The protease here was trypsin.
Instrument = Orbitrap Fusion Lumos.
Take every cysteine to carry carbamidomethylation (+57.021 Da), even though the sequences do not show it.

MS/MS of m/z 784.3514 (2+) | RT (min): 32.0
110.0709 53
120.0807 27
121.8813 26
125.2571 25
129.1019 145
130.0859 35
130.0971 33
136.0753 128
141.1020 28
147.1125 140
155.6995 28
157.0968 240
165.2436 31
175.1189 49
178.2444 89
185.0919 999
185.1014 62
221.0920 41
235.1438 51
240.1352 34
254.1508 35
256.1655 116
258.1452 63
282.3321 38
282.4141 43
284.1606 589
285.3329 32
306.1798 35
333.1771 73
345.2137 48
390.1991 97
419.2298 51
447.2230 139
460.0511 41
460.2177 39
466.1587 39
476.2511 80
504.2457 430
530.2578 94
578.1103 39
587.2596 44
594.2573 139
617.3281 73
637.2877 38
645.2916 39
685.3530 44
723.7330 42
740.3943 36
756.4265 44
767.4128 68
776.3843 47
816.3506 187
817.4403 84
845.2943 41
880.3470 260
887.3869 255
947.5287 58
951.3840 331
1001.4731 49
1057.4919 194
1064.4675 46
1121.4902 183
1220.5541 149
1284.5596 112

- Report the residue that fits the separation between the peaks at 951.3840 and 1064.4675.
  The spacing of 113.0835 matches leucine or isoleucine (L/I), whose residue mass is 113.0841.

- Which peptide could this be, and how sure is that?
  SPVYGIAGNDGM(ox)NEK
Confidence in the match: 0.90

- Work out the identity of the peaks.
  129.1019 [y_1-H2O]; 130.0859 [y_1-NH3]; 136.0753 [imm. Y]; 147.1125 [y_1]; 157.0968 [a_2]; 185.0919 [b_2]; 221.0920 [int YG]; 256.1655 [a_3]; 258.1452 [y_2-H2O]; 284.1606 [b_3]; 390.1991 [y_3]; 419.2298 [a_4]; 447.2230 [b_4]; 476.2511 [a_5]; 504.2457 [b_5]; 530.2578 [y_5-CH4SO]; 594.2573 [y_5]; 617.3281 [b_6]; 816.3506 [y_8-CH4SO]; 880.3470 [y_8]; 887.3869 [y_9-CH4SO]; 951.3840 [y_9]; 1057.4919 [y_11-CH4SO]; 1064.4675 [y_10]; 1121.4902 [y_11]; 1220.5541 [y_12-CH4SO]; 1284.5596 [y_12]

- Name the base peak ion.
  For m/z 185.0919, the assignment is b_2: the first 2 residues (SP), charge 1+.

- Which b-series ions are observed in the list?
  b2, b3, b4, b5 and b6.